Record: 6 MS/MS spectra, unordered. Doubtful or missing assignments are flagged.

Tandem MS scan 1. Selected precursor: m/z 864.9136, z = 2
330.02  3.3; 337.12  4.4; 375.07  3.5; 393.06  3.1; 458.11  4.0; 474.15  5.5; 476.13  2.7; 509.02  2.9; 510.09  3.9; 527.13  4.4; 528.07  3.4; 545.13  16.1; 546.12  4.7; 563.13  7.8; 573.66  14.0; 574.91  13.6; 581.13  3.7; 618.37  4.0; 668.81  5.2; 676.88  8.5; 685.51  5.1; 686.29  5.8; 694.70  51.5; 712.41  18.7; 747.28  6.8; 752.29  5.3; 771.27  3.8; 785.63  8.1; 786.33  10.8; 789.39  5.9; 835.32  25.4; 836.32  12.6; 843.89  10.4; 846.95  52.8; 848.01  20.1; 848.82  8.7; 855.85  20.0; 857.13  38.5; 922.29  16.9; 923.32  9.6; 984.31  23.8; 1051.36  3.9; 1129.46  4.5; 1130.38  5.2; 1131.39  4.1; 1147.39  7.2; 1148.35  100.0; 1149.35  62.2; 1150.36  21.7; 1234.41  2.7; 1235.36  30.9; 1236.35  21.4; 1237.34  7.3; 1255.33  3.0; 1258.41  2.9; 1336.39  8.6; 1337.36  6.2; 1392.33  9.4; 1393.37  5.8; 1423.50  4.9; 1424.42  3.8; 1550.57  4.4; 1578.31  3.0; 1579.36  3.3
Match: TGFSTSPESPYTHWK(+4)
Estimated confidence: very high
Elemental formula: C79H105[2H]4N19O25
Theoretical neutral mass: 1727.8093 Da
Protein's organism: Homo sapiens
Measured neutral mass: 1727.813 Da
Residues the ladder does not order: T1-G2, P10-T12
Matched peaks:
  337.12 y2
  375.07 b4-H2O
  393.06 b4
  474.15 y3
  476.13 b5-H2O
  563.13 b6-H2O
  574.91 y4 or y9^2+
  581.13 b6
  618.37 y10^2+
  668.81 y11^2+
  712.41 y12^2+
  785.63 y13^2+
  835.32 y6
  836.32 y6 isotope
  855.85 precursor-H2O^2+
  922.29 y7
  923.32 y7 isotope
  1051.36 y8
  1130.38 y9-H2O
  1148.35 y9
  1149.35 y9 isotope
  1235.36 y10
  1236.35 y10 isotope
  1255.33 b12
  1336.39 y11
  1337.36 y11 isotope
  1392.33 b13
  1393.37 b13 isotope
  1423.50 y12
  1424.42 y12 isotope
  1550.57 a14
  1578.31 b14
  1579.36 b14 isotope

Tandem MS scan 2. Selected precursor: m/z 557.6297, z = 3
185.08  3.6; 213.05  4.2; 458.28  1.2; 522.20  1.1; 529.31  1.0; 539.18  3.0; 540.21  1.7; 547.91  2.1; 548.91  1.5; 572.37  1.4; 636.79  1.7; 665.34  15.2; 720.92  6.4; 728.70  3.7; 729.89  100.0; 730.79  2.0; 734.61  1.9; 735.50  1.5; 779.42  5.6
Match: LVEGEEVVR(+6)ENETR(+6)
Estimated confidence: high
Elemental formula: C56[13C]12H115N21O27
Theoretical neutral mass: 1669.8674 Da
Protein's organism: Homo sapiens
Measured neutral mass: 1669.867 Da
Residues the ladder does not order: G4-R14
Matched peaks:
  185.08 a2
  213.05 b2
  665.34 y11^2+
  720.92 y12-H2O^2+
  729.89 y12^2+
  779.42 y13^2+

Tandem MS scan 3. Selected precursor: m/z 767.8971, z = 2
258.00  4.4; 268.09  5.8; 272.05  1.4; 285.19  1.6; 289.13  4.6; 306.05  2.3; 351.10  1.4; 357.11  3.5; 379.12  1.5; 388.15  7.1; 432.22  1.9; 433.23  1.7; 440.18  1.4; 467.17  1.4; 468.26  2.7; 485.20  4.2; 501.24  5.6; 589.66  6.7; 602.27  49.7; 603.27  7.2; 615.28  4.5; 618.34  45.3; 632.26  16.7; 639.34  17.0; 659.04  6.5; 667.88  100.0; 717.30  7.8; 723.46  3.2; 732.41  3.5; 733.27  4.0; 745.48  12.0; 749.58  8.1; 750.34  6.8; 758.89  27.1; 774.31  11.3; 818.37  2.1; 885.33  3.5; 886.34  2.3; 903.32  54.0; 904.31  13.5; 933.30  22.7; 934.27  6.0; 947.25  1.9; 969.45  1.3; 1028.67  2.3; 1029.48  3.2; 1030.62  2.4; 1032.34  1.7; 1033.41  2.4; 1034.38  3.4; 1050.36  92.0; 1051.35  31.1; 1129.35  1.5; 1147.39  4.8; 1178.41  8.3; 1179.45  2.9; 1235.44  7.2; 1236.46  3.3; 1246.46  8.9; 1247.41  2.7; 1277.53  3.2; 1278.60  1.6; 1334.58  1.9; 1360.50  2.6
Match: AE(cam)VKFEGDTLVNR
Estimated confidence: low
Not ruled out: (cam)-AEVKFEGDTLVNR, very low; AEVK(cam)FEGDTLVNR, very low
Measured neutral mass: 1533.780 Da
Matched peaks, assuming the first:
  258.00 b2
  272.05 y2-NH3
  289.13 y2
  357.11 b3
  388.15 y3
  467.17 b4-H2O
  468.26 b4-NH3
  485.20 b4
  501.24 y4
  589.66 y10^2+
  602.27 y5
  603.27 y5 isotope
  615.28 b5-NH3
  632.26 b5
  639.34 y11^2+
  717.30 y6
  732.41 y12^2+
  733.27 a6
  758.89 precursor-H2O^2+
  774.31 y7
  818.37 b7
  885.33 y8-H2O
  903.32 y8
  904.31 y8 isotope
  933.30 b8
  934.27 b8 isotope
  1033.41 y9-NH3
  1034.38 b9
  1050.36 y9
  1051.35 y9 isotope
  1147.39 b10
  1178.41 y10
  1179.45 y10 isotope
  1246.46 b11
  1247.41 b11 isotope
  1277.53 y11
  1278.60 y11 isotope
  1360.50 b12

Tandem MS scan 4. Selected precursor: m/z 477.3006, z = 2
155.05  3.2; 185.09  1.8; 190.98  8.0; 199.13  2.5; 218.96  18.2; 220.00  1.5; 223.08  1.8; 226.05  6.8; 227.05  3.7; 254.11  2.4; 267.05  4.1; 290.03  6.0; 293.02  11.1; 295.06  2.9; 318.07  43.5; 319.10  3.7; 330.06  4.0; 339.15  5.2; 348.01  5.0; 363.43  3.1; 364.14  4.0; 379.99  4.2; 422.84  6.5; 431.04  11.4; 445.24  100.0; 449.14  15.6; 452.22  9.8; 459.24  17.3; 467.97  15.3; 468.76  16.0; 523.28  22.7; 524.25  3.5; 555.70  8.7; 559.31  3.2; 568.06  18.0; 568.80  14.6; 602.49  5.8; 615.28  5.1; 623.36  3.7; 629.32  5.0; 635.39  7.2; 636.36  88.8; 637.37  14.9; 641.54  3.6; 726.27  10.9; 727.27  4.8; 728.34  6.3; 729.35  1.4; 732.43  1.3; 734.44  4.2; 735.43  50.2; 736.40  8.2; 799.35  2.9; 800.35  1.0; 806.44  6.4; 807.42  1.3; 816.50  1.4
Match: M(ox)AVLALLAK(+8)
Estimated confidence: very high
Elemental formula: C37[13C]6H80N8[15N]2O11S
Theoretical neutral mass: 952.5871 Da
Protein's organism: Homo sapiens
Measured neutral mass: 952.587 Da
Residues the ladder does not order: none
Matched peaks:
  155.05 y1
  190.98 a2
  218.96 b2
  226.05 y2
  290.03 a3
  318.07 b3
  339.15 y3
  431.04 b4
  452.22 y4
  467.97 precursor-H2O^2+
  523.28 y5
  524.25 y5 isotope
  615.28 b6
  636.36 y6
  637.37 y6 isotope
  728.34 b7
  729.35 b7 isotope
  735.43 y7
  736.40 y7 isotope
  799.35 b8
  800.35 b8 isotope
  806.44 y8
  807.42 y8 isotope

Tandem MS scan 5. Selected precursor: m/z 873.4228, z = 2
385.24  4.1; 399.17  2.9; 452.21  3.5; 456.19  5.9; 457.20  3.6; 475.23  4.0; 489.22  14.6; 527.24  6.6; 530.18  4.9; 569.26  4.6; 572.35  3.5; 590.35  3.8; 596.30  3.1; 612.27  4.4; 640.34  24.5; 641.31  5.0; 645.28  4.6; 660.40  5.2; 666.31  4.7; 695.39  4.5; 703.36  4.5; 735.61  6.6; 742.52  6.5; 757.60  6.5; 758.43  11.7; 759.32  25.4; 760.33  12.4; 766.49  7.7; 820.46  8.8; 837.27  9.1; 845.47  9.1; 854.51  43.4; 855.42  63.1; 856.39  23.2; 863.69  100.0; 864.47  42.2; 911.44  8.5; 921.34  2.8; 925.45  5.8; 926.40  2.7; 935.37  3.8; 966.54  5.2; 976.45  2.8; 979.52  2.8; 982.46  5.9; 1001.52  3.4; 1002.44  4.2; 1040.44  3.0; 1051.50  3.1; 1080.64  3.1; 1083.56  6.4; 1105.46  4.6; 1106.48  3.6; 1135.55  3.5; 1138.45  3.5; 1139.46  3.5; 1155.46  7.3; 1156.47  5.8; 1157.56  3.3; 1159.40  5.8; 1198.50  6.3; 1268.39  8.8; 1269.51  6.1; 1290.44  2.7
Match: ETTDTDTADQVIASFK(+4)
Estimated confidence: high
Elemental formula: C73H112[2H]4N18O31
Theoretical neutral mass: 1744.8305 Da
Protein's organism: Homo sapiens
Measured neutral mass: 1744.831 Da
Residues the ladder does not order: E1-T2, T3-T5, D9-V11, S14-K16
Matched peaks:
  385.24 y3
  456.19 y4
  530.18 b5-H2O
  569.26 y5
  645.28 b6-H2O
  758.43 y14^2+
  911.44 y8
  982.46 y9
  1083.56 y10
  1159.40 b11-H2O
  1198.50 y11
  1290.44 b12

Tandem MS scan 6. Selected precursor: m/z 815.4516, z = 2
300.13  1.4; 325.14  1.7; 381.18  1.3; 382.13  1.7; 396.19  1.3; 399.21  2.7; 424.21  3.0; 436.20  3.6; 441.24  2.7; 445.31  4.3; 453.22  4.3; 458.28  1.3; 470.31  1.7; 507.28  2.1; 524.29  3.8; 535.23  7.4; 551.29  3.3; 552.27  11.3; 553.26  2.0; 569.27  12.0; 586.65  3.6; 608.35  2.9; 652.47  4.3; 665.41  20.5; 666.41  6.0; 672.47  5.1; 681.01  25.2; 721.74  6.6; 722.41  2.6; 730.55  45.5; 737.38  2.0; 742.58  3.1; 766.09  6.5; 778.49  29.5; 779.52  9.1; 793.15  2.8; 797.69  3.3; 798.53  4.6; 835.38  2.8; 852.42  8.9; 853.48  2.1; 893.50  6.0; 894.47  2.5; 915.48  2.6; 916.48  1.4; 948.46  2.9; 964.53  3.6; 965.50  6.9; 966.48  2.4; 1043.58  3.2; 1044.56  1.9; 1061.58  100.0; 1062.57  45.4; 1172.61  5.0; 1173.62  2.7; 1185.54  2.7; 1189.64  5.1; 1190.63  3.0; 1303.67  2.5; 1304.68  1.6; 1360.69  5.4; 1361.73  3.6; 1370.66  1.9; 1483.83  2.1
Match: VAVGNQPADIGYK(cam)IK
Estimated confidence: high
Elemental formula: C73H120N20O22
Theoretical neutral mass: 1628.8886 Da
Protein's organism: Homo sapiens
Measured neutral mass: 1628.889 Da
Residues the ladder does not order: none
Matched peaks:
  424.21 b5-NH3
  441.24 b5
  445.31 y3
  551.29 b6-H2O
  552.27 b6-NH3
  553.26 b6-NH3 isotope
  569.27 b6
  608.35 y4
  652.47 y11^2+
  665.41 y5
  681.01 y12^2+
  730.55 y13^2+
  737.38 b8
  766.09 y14^2+
  778.49 y6
  779.52 y6 isotope
  835.38 b9-NH3
  852.42 b9
  853.48 b9 isotope
  893.50 y7
  894.47 y7 isotope
  948.46 b10-NH3
  964.53 y8
  965.50 b10
  966.48 b10 isotope
  1043.58 y9-H2O
  1061.58 y9
  1062.57 y9 isotope
  1172.61 y10-NH3
  1173.62 y10-NH3 isotope
  1185.54 b12
  1189.64 y10
  1190.63 y10 isotope
  1303.67 y11
  1304.68 y11 isotope
  1360.69 y12
  1361.73 y12 isotope
  1370.66 b13
  1483.83 b14

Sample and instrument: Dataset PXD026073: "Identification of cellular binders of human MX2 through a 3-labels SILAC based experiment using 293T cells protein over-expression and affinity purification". Sample from Homo sapiens. The peptides result from digestion with trypsin. Data acquired on LTQ Orbitrap Velos. The fragment scans are low resolution (about ±0.5 m/z).